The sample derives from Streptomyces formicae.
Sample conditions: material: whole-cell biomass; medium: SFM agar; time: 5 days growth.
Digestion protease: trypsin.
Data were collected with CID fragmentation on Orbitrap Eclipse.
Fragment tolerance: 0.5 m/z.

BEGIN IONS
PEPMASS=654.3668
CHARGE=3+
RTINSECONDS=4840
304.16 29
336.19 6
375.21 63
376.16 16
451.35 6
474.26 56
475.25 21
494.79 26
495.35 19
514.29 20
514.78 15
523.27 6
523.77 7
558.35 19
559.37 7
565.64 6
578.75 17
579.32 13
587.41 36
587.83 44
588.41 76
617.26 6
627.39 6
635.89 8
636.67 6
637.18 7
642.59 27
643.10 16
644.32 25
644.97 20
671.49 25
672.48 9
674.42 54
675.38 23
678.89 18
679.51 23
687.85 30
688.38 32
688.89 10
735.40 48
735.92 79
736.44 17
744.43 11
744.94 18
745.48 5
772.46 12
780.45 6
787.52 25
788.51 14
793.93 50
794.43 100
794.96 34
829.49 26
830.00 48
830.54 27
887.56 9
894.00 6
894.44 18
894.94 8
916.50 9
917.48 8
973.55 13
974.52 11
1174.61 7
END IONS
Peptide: [TMTpro]-GPVLTDTGELSLVAER
Posterior probability: 99%
Elemental formula: C79[13C]7H146N20[15N]2O29 | Calculated monoisotopic mass: 1960.0802 Da | Intensity explained: 54% | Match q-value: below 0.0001 | Source protein: ThiJ/PfpI family protein (KY5_0869, A0A291Q318) | Species: Streptomyces formicae | Observed mass: 1960.079 Da | Order taken from the database: G1-V3
Fragment assignments: 304.16 = y2 | 375.21 = y3 | 474.26 = y4 | 587.41 = y5 | 674.42 = y6 | 787.52 = y7 | 916.50 = y8 | 973.55 = y9 | 558.35 = b3 | 671.49 = b4 | 772.46 = b5 | 887.56 = b6 | 523.27 = b8(2+) | 1174.61 = b9 | 587.83 = b9(2+) | 644.32 = b10(2+) | 687.85 = b11(2+) | 744.43 = b12(2+) | 794.43 = b13(2+) | 829.49 = b14(2+) | 894.00 = b15(2+) | 514.29 = b8-H2O(2+) | 678.89 = b11-H2O(2+) | 735.40 = b12-H2O(2+) | 376.16 = y3 M+1 | 475.25 = y4 M+1 | 559.37 = b3 M+1 | 672.48 = b4 M+1 | 675.38 = y6 M+1 | 788.51 = y7 M+1